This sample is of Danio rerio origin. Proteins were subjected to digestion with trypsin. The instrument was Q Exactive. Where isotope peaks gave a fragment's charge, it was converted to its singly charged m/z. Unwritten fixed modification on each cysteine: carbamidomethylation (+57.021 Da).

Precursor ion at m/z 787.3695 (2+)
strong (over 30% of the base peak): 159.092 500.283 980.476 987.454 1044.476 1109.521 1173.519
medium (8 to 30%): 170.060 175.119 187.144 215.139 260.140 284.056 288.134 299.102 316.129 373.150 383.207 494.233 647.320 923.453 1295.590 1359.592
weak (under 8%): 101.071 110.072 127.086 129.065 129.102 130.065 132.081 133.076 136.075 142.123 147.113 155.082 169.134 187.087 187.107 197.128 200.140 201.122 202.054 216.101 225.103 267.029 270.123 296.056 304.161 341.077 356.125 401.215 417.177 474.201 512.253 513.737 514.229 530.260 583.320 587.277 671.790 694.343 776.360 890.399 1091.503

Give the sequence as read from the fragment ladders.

The 2+ precursor at m/z 787.3695 corresponds to a neutral mass of 1572.724 Da.

y ladder from the C-terminus, baseline water + proton = 19.018:
y1 175.119: +156.101 = R
y2 304.161: +129.042 = E
y4 500.283: +196.122 = a gap consistent with P + V
y5 647.320: +147.037 = M(+15.99)
y6 776.360: +129.040 = E
y7 890.399: +114.039 = N
y8 987.454: +97.055 = P
y9 1044.476: +57.022 = G
y10 1173.519: +129.043 = E
y11 1359.592: +186.073 = W
Last y ion to whole peptide (MH+): 214.14 = a gap consistent with L/I + T

b-ion ladder, read starting at the N-terminus, from a single proton (1.007):
b2 215.139: +214.132 = a gap consistent with L/I + T
b3 401.215: +186.076 = W
b4 530.260: +129.045 = E
b5 587.277: +57.017 = G

Result: [gap 214.132]WEGPNEM(+15.99)[gap 196.122]ER, incomplete where a mass is shown.

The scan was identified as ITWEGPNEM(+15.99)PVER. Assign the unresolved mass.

Gap 214.132 -> IT (214.132)
Gap 196.122 -> PV (196.121)
Calculated mass 1572.724 Da; observed 1572.724 Da.

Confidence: near certain, 99%
Peak labels:
175.119 y1
304.161 y2
500.283 y4
647.320 y5
776.360 y6
890.399 y7
987.454 y8
494.233 y8++
1044.476 y9
1173.519 y10
1359.592 y11
215.139 b2
401.215 b3
530.260 b4
587.277 b5
583.320 y5-CH4SO
923.453 y8-CH4SO
980.476 y9-CH4SO
513.737 y9-H2O++
514.229 y9-NH3++
1109.521 y10-CH4SO
671.790 y11-NH3++
197.128 b2-H2O
383.207 b3-H2O
512.253 b4-H2O
187.144 a2
127.086 internal-GP-CO
155.082 internal-GP
260.140 internal-TW-CO
270.123 internal-TW-H2O
288.134 internal-TW
316.129 internal-WE
373.150 internal-WEG
417.177 internal-TWE
474.201 internal-TWEG
159.092 W immonium